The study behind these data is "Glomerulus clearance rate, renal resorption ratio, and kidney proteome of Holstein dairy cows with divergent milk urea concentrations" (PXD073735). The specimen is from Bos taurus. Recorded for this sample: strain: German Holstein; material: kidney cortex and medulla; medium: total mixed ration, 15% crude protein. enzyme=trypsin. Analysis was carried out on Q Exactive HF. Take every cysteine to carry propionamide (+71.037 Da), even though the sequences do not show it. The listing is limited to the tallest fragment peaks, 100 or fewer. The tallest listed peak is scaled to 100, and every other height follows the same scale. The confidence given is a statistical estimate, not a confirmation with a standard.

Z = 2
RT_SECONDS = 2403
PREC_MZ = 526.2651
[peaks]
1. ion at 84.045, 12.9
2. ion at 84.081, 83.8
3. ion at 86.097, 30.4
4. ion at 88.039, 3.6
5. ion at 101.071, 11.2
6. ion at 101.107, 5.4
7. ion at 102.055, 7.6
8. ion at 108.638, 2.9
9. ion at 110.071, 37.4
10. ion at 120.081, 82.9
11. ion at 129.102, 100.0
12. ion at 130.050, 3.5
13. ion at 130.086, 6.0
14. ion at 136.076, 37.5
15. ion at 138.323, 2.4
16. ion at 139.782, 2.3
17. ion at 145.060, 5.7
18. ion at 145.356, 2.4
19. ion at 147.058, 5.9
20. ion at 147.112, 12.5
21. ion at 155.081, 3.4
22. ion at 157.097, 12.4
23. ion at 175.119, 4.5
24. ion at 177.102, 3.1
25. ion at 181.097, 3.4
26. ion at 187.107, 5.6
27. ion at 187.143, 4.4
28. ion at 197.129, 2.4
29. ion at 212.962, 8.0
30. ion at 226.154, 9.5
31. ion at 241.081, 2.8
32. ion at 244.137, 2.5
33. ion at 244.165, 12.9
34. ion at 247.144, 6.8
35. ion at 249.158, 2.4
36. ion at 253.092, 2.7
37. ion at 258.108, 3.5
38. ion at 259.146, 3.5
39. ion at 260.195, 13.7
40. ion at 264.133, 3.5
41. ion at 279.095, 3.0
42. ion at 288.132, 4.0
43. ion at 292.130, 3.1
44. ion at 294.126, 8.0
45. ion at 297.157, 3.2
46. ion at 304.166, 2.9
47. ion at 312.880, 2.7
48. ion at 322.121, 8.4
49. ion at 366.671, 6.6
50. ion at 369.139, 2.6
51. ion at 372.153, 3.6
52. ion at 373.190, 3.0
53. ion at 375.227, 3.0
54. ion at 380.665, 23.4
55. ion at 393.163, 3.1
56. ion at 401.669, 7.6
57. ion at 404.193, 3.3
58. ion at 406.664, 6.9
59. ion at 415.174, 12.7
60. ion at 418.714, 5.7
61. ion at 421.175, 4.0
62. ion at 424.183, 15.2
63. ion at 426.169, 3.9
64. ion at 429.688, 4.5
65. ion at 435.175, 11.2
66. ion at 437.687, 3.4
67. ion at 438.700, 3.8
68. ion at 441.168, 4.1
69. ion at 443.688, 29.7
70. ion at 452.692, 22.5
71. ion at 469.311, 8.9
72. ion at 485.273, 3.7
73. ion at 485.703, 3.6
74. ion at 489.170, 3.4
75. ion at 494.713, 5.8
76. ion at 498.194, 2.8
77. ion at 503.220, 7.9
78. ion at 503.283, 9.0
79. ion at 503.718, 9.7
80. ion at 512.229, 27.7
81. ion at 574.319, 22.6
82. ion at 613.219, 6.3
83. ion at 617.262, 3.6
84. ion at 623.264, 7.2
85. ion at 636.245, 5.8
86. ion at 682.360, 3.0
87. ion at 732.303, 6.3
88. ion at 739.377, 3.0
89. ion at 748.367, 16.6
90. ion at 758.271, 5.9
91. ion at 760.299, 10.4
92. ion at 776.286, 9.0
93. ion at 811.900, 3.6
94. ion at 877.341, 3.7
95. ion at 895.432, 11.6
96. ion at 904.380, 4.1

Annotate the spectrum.
129.102: a2; 84.081: imm K-NH3; 120.081: imm F; 86.097: imm L/I; 574.319: y6; 748.367: y7; 260.195: y2; 147.112: y1; 157.097: b2; 895.432: y8; 503.283: y5; 130.086: y1-NH3; 101.107: imm K; 485.273: y5-H2O; 88.039: imm D; 375.227: y3; 304.166: b3

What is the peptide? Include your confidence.
GVFCAGADLK
Match confidence: near certain, 99%
Other possibilities: none found

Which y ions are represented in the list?
y1, y2, y3, y5, y6, y7 and y8.

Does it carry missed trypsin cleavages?
Count: 0.

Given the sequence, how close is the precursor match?
The mass error is -1.1 ppm, as the calculated m/z is 526.2657.